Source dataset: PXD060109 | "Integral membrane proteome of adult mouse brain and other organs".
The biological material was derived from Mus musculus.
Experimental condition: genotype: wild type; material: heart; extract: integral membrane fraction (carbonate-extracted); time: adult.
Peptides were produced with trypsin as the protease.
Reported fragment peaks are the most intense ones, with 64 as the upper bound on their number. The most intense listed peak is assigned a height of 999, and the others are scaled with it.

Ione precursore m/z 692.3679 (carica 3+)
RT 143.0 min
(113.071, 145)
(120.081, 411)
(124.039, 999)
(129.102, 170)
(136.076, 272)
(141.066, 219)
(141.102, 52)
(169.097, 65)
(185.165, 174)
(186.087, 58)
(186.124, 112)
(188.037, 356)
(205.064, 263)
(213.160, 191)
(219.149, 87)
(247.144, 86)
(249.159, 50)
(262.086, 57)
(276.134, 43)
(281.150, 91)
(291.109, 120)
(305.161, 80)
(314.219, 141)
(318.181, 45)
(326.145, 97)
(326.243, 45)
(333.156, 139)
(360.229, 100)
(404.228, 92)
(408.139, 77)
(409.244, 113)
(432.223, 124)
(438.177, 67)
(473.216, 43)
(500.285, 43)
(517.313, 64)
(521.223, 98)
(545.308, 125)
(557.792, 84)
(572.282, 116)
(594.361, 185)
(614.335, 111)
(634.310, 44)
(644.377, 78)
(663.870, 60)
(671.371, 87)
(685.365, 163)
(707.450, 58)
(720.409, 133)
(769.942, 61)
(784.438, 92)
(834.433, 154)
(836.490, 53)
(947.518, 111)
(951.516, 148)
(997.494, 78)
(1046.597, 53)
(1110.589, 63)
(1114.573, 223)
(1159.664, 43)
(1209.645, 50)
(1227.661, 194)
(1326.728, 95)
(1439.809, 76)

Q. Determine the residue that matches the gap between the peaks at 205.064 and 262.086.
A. The observed gap, 57.022, agrees with the residue mass of glycine (G), 57.021.

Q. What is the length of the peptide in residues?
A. 18 residues.

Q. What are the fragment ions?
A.
y2+ +YV	281.15
y3+ +K	409.24
y4+ +K[Carbamidomethyl]	594.36
y5+ +I	707.45
y6+ +E	836.49
y7+ +D	951.52
y8+ +Y	1114.57
y8++	557.79
y9+ +L	1227.66
y9++	614.34
y10+ +V	1326.73
y10++	663.87
y11+ +L	1439.81
y11++	720.41
y12++ +V	769.94
b2+ +GM[Oxidation]	205.06
b3+ +G	262.09
y9-H2O+	1209.65
b2-CH4SO+	141.07
b5-CH4SO+	326.15
b6-CH4SO+	473.22
b7-CH4SO+	572.28
b8-CH4SO+	685.37
b9-CH4SO+	784.44
internal-GGA	186.09
internal-GAF	276.13
internal-AFV	318.18
internal-LVL	326.24
internal-GGAF	333.16
internal-FVL	360.23
internal-YDE	408.14
internal-LYDE	521.22
imm. F	120.08
imm. Y	136.08

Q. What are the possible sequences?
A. GM[Oxidation]GGAFVLVLYDEIK[Carbamidomethyl]KYV
Match confidence: highly likely, 85%

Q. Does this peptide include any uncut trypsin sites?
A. Yes, 1: after K16.